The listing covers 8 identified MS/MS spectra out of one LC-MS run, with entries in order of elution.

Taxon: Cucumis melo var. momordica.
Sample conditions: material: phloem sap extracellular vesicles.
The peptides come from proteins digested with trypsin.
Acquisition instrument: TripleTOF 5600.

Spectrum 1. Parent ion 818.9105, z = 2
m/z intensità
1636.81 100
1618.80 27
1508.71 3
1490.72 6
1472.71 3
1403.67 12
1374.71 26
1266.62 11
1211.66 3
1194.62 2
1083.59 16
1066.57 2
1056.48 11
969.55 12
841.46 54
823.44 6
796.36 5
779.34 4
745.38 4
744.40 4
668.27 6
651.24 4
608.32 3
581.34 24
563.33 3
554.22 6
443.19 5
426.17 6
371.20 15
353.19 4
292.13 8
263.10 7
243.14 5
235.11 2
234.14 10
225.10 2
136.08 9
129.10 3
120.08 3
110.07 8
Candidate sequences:
#1 FDYQNKPYPLHSK (confidence 0.99)
Share of listed intensity explained: 90%
Organism: Cucumis melo
Matched peaks: imm H (110.07), imm F (120.08), y1-H2O (129.10), imm Y (136.08), int HS (225.10), y2 (234.14), a2 (235.11), b2 (263.10), int YQ (292.13), y3-H2O (353.19), y3 (371.20), b3 (426.17), b4 (554.22), y5-H2O (563.33), y5 (581.34), int PYPLH (608.32), b5-NH3 (651.24), b5 (668.27), y6 (744.40), y12++ (745.38), b6-NH3 (779.34), b6 (796.36), y7-H2O (823.44), y7 (841.46), y8 (969.55), b8 (1056.48), y9-NH3 (1066.57), y9 (1083.59), y10-NH3 (1194.62), y10 (1211.66), b10 (1266.62), y11 (1374.71), b11 (1403.67), b12-H2O (1472.71), p (1636.81)

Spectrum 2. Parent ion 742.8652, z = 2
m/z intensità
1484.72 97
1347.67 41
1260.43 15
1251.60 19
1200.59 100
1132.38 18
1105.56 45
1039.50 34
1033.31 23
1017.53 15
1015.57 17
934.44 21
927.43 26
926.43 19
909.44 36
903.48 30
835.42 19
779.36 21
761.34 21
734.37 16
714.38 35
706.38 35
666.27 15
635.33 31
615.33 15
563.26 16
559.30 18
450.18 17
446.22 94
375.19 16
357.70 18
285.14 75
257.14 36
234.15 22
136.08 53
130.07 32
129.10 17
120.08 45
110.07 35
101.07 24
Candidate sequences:
#1 HFSMYIFLPDSK (confidence 0.99)
Share of listed intensity explained: 62%
Organism: Cucumis melo
Matched peaks: imm H (110.07), imm F (120.08), y1-H2O (129.10), imm Y (136.08), y2 (234.15), a2 (257.14), b2 (285.14), y4 (446.22), y5 (559.30), b5 (666.27), y6 (706.38), b6-H2O (761.34), b6 (779.36), b7 (926.43), b8 (1039.50), y10 (1200.59), b10 (1251.60), y11 (1347.67), p (1484.72)

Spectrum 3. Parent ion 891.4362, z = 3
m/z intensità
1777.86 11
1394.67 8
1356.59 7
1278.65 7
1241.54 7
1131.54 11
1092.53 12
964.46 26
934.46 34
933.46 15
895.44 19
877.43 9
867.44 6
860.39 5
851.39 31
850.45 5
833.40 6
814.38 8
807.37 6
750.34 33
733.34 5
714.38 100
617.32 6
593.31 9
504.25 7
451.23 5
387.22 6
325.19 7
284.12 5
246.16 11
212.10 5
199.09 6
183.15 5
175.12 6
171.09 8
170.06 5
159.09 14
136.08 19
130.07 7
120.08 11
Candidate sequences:
#1 VHGWISTNPPTGFWQITPSDEFR (confidence 0.90)
Share of listed intensity explained: 38%
Organism: Cucumis melo
Matched peaks: imm F (120.08), imm W (159.09), y3 (451.23), b5 (593.31), y12-NH3++ (733.34), y6 (750.34), y7 (851.39), b8-H2O (877.43), b8 (895.44), y8 (964.46), y9 (1092.53), b13 (1394.67), y15 (1777.86)

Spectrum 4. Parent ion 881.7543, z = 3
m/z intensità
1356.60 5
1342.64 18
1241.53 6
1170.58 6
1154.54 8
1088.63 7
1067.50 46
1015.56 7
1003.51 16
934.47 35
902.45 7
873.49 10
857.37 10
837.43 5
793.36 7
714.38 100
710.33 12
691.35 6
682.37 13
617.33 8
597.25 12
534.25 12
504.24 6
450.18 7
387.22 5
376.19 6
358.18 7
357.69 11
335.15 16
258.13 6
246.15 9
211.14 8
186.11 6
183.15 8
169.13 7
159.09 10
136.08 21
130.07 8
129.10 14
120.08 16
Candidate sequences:
#1 GKPLTQEISESGDFSPLM(+15.99)LFDC(+57.02)R (confidence 0.90)
Share of listed intensity explained: 36%
Organism: Cucumis melo
Matched peaks: imm F (120.08), y2 (335.15), int PLM(+15.99) (358.18), int LFD (376.19), y3 (450.18), y8++ (534.25), y4 (597.25), y5 (710.33), y6 (857.37), y8-CH4SO (1003.51), y8 (1067.50), y9 (1154.54), b11 (1170.58), b13 (1342.64)

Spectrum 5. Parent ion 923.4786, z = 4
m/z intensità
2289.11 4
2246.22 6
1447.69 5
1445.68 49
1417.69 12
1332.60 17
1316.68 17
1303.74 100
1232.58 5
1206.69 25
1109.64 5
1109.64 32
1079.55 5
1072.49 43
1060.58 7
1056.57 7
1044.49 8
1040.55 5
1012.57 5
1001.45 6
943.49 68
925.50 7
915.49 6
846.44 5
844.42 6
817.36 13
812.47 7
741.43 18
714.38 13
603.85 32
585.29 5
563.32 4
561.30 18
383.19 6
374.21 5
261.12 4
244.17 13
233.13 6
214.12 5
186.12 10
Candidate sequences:
#1 NVMSNRDPSAPYLPGEVKFEGVPPPSLAPWLTPK (confidence 0.90)
Share of listed intensity explained: 69%
Organism: Cucumis melo
Matched peaks: a2 (186.12), b2 (214.12), int PY-CO (233.13), y2 (244.17), int PY (261.12), int PYL (374.21), int PGEV (383.19), int PPPSLA (563.32), y11++ (603.85), y6 (741.43), y7 (812.47), b7 (817.36), b9 (1001.45), a10 (1044.49), b10 (1072.49), y10 (1109.64), y11 (1206.69), y12 (1303.74), b12 (1332.60), a13 (1417.69), b13 (1445.68), y21 (2246.22), b21 (2289.11)

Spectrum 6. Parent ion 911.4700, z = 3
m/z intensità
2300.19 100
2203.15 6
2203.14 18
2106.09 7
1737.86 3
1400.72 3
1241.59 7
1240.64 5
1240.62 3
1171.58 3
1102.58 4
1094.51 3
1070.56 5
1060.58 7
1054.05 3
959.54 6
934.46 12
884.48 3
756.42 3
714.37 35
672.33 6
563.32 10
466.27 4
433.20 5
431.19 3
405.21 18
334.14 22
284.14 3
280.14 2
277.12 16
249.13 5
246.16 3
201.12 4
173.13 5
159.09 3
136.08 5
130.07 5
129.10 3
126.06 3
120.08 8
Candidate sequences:
#1 FEGVPPPSLAPWLTPKDIDYYAQK (confidence 0.90)
Share of listed intensity explained: 64%
Organism: Cucumis melo
Matched peaks: imm F (120.08), y1-H2O (129.10), imm Y (136.08), imm W (159.09), int SL-CO (173.13), int SL (201.12), a2 (249.13), b2 (277.12), int PW (284.14), b3 (334.14), a4 (405.21), b4 (433.20), int PPSLA (466.27), int PPPSLA (563.32), y5 (672.33), y10 (1240.62), y14 (1737.86), y18 (2106.09), y19 (2203.15), y20 (2300.19)

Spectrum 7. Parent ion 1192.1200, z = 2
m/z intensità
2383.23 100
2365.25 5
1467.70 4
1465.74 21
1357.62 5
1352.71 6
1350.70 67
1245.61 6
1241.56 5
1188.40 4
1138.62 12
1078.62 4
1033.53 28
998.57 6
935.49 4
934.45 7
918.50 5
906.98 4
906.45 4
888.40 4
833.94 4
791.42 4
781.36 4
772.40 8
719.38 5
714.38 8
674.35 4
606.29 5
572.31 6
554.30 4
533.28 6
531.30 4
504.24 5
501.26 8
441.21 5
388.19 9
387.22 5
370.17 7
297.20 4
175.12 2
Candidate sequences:
#1 GGSSVIAFAKDPDGYIFELIQR (confidence 0.90)
Share of listed intensity explained: 70%
Organism: Cucumis melo
Matched peaks: y1 (175.12), b5-H2O (370.17), int SSVI (387.22), b6 (501.26), b7 (572.31), b8 (719.38), b9-H2O (772.40), b10 (918.50), b11 (1033.53), y9 (1138.62), b13 (1245.61), y11 (1350.70), y12 (1465.74), p (2383.23)

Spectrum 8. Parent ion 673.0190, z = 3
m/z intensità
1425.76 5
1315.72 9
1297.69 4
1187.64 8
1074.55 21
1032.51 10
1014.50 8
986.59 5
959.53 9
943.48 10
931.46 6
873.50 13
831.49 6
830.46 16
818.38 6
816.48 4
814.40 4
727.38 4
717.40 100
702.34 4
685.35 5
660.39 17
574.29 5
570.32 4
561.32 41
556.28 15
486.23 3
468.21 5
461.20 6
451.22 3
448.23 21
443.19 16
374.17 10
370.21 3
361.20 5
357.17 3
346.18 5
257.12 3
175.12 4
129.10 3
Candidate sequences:
#1 (-17.03)-QYVSLQQLDELGVLSWR (confidence 0.99)
Share of listed intensity explained: 75%
Organism: Cucumis melo
Matched peaks: y1 (175.12), int QQ (257.12), a3 (346.18), int QLD (357.17), y2 (361.20), int LQQ (370.21), b3 (374.17), b4-H2O (443.19), y3 (448.23), b4 (461.20), b5-H2O (556.28), y4 (561.32), b5 (574.29), y5 (660.39), b6 (702.34), y6 (717.40), b8 (943.48), y8 (959.53), y9 (1074.55), y10 (1187.64), y11-H2O (1297.69), y11 (1315.72), y12-H2O (1425.76)